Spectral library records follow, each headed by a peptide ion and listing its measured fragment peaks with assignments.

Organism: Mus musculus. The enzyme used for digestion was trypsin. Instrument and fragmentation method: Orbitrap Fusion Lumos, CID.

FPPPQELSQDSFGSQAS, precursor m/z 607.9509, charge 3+
331.127 27 int SQD
344.158 73 int GSQA
392.179 24 y4+
395.205 40
405.215 31
431.190 211 y5-H2O+
448.731 86
449.201 286 y5+
452.719 36
454.692 31
466.243 47
498.209 38
503.756 82
507.215 32
512.761 53
515.274 196
534.271 27
545.775 102
554.780 33
561.264 23
565.310 64
566.933 68
567.266 82
570.274 163
572.338 71
572.936 225
578.260 103 y6-H2O+
589.941 27
590.339 115
590.605 33
595.943 440
596.275 620 y6+
598.295 54
598.807 57
599.792 47
613.791 353
650.319 27
665.293 39 y7-H2O+
673.327 44
678.320 507
683.303 95 y7+
687.325 200
693.291 23
696.338 70 b6+
702.370 30
715.836 112
749.386 32
759.353 72
780.320 65 y8-H2O+
798.330 104 y8+
809.423 210 b7+
814.376 101
823.382 123
849.895 158
858.900 999
878.444 25 b8-H2O+
896.455 79 b8+
904.431 44
908.377 31 y9-H2O+
926.388 24 y9+
1024.513 34 b9+
1139.541 24 b10+
1208.562 57 b11-H2O+
1226.573 40 b11+
Probability correct: 99%